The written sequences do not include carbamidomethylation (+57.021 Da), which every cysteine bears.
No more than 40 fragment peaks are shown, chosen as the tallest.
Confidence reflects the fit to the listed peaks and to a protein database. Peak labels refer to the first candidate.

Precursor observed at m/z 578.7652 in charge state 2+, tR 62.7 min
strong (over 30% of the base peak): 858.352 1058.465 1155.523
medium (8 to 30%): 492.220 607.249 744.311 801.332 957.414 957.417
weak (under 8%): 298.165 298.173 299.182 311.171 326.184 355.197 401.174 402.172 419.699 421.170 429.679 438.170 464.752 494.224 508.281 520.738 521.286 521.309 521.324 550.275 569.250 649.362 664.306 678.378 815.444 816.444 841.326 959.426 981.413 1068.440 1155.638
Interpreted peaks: 607.249 (y5); 744.311 (y6 +H); 858.352 (y7 +N); 429.679 (y7(2+)); 550.275 (b5); 841.326 (y7-NH3); 421.170 (y7-NH3(2+)); 1068.440 (y9-NH3)
Best hit: ANINHESEDK - good, 90%
Modified residues: none | Calculated mass: 1155.5156 Da | Bonds covered: 3 of 9 | Source protein: SusC-like TonB-dependent receptor (Fjoh_3556, A5FE06) | Residues: 386-395 | Protein's organism: Flavobacterium johnsoniae | Precursor neutral mass: 1155.516 Da | Residues whose order the peaks leave open: A1-I3, E6-K10

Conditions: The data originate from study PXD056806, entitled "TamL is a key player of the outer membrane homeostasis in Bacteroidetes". The sample derives from Flavobacterium johnsoniae. Recorded for this sample: medium: CYE medium. Proteolysis was carried out with trypsin. Instrument = timsTOF Pro.